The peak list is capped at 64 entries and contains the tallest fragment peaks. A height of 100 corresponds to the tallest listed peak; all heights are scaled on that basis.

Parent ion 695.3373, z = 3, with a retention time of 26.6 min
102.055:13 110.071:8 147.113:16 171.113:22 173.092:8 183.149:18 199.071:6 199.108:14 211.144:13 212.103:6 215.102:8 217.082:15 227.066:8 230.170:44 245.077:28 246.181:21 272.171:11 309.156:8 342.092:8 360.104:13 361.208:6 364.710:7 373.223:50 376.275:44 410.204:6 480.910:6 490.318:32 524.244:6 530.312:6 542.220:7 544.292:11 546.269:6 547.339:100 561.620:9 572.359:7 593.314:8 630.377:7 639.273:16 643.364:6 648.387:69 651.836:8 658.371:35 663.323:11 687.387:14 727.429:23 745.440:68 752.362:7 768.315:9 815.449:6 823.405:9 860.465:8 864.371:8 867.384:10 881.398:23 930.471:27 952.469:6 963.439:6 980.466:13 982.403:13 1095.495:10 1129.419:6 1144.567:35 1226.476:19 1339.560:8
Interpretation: LPPNTNDEVDEDPTGNK[TMT6plex] (confidence 0.99)
Mods: a TMT 6/10/11-plex tag on K17; Formula: C84[13C]4H139N22[15N]O35; Calculated mass: 2082.9908 Da; Precursor mass error: -0.4 ppm; Taxon: Homo sapiens; Neutral mass: 2082.990 Da; Residues the ladder does not order: L1-P2, P3-D7
Peak assignments: 547.339: y3 | 648.387: y4 | 745.440: y5 | 373.223: y5 2+ | 230.170: cleaved tag | 376.275: y1 | 490.318: y2 | 245.077: internal DE | 881.398: b8 | 727.429: y5-H2O | 171.113: internal PT-CO | 183.149: a2 | 639.273: internal PPNTND | 217.082: internal DE-CO | 199.108: internal PT | 980.466: b9 | 360.104: internal DED | 102.055: E immonium | 211.144: b2 | 1095.495: b10 | 215.102: internal VD | 864.371: b8-NH3 | 227.066: internal DE-H2O | 1339.560: b12 | 860.465: y6 | 342.092: internal DED-H2O | 309.156: internal PPN | 752.362: b7 | 364.710: y5-NH3 2+ | 630.377: y4-H2O | 542.220: internal PNTND | 410.204: internal PPNT | 530.312: y3-NH3 | 524.244: internal PPNTN | 963.439: b9-NH3 | 212.103: internal PN | 952.469: a9

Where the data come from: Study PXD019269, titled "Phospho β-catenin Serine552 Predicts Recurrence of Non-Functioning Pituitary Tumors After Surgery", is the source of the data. This one is from Homo sapiens. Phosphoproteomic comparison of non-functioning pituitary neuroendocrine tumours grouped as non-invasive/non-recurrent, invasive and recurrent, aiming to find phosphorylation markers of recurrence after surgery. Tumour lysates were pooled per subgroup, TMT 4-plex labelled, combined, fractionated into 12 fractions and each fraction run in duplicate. The proteins were cleaved with trypsin. Spectra were recorded on LTQ Orbitrap using HCD fragmentation.